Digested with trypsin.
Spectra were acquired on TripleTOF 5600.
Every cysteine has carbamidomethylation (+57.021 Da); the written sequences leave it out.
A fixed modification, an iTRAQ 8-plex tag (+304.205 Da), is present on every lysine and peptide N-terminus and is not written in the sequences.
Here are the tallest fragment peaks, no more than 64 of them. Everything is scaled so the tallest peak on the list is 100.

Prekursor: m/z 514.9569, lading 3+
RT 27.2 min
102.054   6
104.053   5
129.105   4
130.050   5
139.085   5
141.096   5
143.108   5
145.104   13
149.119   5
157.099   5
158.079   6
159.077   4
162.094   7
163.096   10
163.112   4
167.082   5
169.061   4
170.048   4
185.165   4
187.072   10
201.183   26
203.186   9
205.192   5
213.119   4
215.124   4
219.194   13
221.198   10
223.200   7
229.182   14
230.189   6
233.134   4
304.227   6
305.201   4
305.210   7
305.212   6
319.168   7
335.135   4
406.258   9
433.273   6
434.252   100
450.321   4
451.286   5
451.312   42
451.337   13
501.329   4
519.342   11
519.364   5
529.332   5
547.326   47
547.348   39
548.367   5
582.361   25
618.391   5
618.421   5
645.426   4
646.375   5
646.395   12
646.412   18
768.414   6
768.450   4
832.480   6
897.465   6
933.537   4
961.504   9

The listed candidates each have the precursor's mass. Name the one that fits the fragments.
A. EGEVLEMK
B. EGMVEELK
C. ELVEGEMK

ELVEGEMK, option C. Matched b and y ions stand at 5 for A, 2 for B and 9 for C.

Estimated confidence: almost certain, 99%
Annotated peaks:
y1	451.312
y2	582.361
y4	768.414
y5	897.465
b1	434.252
b2	547.348
b3	646.412
b5	832.480
b6	961.504
b2-H2O	529.332
a1	406.258
a2	519.342
a3	618.421
int. EG-CO	159.077
int. EG-H2O	169.061
int. EG	187.072
imm(E)	102.054
imm(M)	104.053
intact tag	305.212